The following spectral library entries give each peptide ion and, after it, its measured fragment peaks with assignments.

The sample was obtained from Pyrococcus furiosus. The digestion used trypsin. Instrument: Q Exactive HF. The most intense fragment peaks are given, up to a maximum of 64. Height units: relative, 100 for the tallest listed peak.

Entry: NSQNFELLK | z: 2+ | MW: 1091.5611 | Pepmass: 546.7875
m/z	I	Annotation
205.564	100
120.081	37	immonium F
175.119	33
147.112	29	y1
129.102	29	y1-H2O
130.086	22	y1-NH3
174.088	15	a2
136.075	12
202.081	12	b2
157.060	11
110.071	10
391.159	10	int(NFE)
266.113	10
305.159	10
874.464	9	y7-NH3
262.120	9
763.427	8	y6
260.198	7	y2
373.280	6	y3
415.168	6
993.522	6
649.388	6	y5
502.323	6	y4
158.092	6
313.114	6	b3-NH3
185.055	5	b2-NH3
115.050	5
234.123	5
684.740	5
621.473	5
277.120	5
171.618	5
197.588	4
$$$$
Est. probability: 99%

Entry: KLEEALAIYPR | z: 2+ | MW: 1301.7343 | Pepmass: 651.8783
m/z	I	Annotation
129.103	100
1061.565	53	y9
136.076	48	immonium Y
1174.639	32	y10
175.119	30	y1
803.479	27	y7
932.515	20	y8
619.359	19	y5
255.146	18	y2-NH3
272.173	18	y2
353.120	17
732.444	16	y6
268.004	15
120.081	10
253.988	8
110.071	7
1175.656	6
435.236	6	y3
548.322	6	y4
502.732	6
249.994	6
798.354	6
197.165	5
491.271	5
215.140	5
552.281	5
734.636	5
185.093	5
147.113	5
224.176	5	b2-H2O
1303.700	5
828.551	5
635.269	4
141.103	4
172.134	4
277.116	4
204.326	4
116.071	4
135.144	4
202.194	3
239.968	3
152.143	3
$$$$
Est. probability: 99%